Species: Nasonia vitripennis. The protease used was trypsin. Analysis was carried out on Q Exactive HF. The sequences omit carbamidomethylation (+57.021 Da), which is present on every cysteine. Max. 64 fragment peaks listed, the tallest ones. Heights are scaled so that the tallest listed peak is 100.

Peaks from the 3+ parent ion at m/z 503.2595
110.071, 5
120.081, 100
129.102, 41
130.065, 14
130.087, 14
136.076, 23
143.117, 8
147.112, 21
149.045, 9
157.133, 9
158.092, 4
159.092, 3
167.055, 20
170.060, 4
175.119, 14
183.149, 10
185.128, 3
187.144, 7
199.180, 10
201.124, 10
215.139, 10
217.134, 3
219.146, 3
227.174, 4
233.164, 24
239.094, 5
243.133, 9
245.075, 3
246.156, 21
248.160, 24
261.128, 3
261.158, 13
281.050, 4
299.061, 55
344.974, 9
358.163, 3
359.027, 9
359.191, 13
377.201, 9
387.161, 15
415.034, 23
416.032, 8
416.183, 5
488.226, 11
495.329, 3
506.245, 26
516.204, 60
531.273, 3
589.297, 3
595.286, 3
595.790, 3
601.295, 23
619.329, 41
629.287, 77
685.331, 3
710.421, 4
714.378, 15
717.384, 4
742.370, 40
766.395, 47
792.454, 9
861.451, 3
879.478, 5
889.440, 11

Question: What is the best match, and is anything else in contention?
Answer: {"RDDELLFLEETK": "99%"}

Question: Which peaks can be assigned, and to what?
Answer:
  120.081 imm F
  129.102 y1-H2O
  130.087 y1-NH3
  147.112 y1
  199.180 int LL-CO
  215.139 int EL-CO
  227.174 int LL
  233.164 int LF-CO
  243.133 int EL
  245.075 int DE
  248.160 y2
  261.158 int LF
  358.163 int DEL
  359.191 y3-H2O
  377.201 y3
  387.161 b3
  506.245 y4
  516.204 b4
  601.295 a5
  619.329 y5
  629.287 b5
  714.378 a6
  742.370 b6
  766.395 y6
  879.478 y7
  889.440 b7

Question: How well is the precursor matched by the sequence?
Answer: Calculation gives m/z 503.2595, hence an error of +0.1 ppm.